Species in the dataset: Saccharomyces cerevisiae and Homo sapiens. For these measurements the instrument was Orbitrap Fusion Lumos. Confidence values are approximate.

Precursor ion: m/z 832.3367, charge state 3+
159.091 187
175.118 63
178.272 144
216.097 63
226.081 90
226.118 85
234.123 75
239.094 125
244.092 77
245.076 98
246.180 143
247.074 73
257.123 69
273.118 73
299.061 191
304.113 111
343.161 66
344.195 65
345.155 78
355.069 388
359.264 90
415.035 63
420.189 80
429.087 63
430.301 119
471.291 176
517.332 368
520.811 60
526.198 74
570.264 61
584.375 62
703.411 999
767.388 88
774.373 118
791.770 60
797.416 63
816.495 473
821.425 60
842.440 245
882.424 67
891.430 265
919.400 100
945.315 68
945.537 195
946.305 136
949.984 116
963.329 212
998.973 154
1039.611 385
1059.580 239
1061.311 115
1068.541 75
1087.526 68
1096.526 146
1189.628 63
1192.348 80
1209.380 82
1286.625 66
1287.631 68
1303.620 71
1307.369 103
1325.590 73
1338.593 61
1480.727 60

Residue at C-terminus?
Lysine, i.e. K.

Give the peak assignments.
W immonium (159.091) | internal-EN-CO (216.097) | internal-EN-H2O (226.081) | internal-EN (244.092) | internal-DE (245.076) | y2 (246.180) | internal-MD (247.074) | b3 (273.118) | internal-WSA (345.155) | y3 (359.264) | b4 (420.189) | y4 (430.301) | y5 (517.332) | y6 (703.411) | y7 (816.495) | y8 (945.537) | b9-H3PO4 (963.329) | y9 (1059.580) | b9 (1061.311) | b10 (1192.348) | y11-NH3 (1286.625) | y11-NH3 iso1 (1287.631) | b11 (1307.369)

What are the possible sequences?
ASNFDS(+79.97)DDEMDENEIWSALVK
Match confidence: 95%